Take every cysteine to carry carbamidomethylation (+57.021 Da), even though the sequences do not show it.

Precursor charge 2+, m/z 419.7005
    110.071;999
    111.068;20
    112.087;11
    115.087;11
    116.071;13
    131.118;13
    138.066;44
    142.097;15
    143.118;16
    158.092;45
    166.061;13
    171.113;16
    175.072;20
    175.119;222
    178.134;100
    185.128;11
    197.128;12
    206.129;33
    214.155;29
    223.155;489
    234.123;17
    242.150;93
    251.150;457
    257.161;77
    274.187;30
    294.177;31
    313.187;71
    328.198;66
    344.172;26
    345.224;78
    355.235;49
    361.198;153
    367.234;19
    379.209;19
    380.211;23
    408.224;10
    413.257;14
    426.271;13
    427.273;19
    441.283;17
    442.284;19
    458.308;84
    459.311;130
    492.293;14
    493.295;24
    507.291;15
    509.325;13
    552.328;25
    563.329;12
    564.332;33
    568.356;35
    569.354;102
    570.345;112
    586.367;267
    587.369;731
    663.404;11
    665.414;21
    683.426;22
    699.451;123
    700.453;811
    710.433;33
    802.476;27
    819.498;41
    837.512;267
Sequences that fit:
* DSEVNFK - probable, 90%
Modified residues: none
Monoisotopic mass: 837.3868 Da
Mass error: -0.5 ppm
Explained intensity: 1%
Fragment matches:
    110.071;999 [none]
    111.068;20 [none]
    112.087;11 [none]
    115.087;11 [none]
    116.071;13 [none]
    131.118;13 [none]
    138.066;44 [none]
    142.097;15 [none]
    143.118;16 [none]
    158.092;45 [none]
    166.061;13 [none]
    171.113;16 [none]
    175.072;20 [a2+]
    175.119;222 [none]
    178.134;100 [none]
    185.128;11 [none]
    197.128;12 [none]
    206.129;33 [none]
    214.155;29 [none]
    223.155;489 [none]
    234.123;17 [none]
    242.150;93 [none]
    251.150;457 [none]
    257.161;77 [none]
    274.187;30 [none]
    294.177;31 [y2+]
    313.187;71 [none]
    328.198;66 [none]
    344.172;26 [none]
    345.224;78 [none]
    355.235;49 [none]
    361.198;153 [none]
    367.234;19 [none]
    379.209;19 [none]
    380.211;23 [none]
    408.224;10 [y3+]
    413.257;14 [none]
    426.271;13 [none]
    427.273;19 [none]
    441.283;17 [none]
    442.284;19 [none]
    458.308;84 [none]
    459.311;130 [none]
    492.293;14 [none]
    493.295;24 [none]
    507.291;15 [y4+]
    509.325;13 [none]
    552.328;25 [none]
    563.329;12 [none]
    564.332;33 [none]
    568.356;35 [none]
    569.354;102 [none]
    570.345;112 [none]
    586.367;267 [none]
    587.369;731 [none]
    663.404;11 [none]
    665.414;21 [none]
    683.426;22 [none]
    699.451;123 [none]
    700.453;811 [none]
    710.433;33 [none]
    802.476;27 [none]
    819.498;41 [none]
    837.512;267 [none]

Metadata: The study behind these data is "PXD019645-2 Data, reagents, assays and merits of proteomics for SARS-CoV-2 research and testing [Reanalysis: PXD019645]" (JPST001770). Protease for the digest: trypsin. The instrument in this experiment was Orbitrap Fusion Lumos.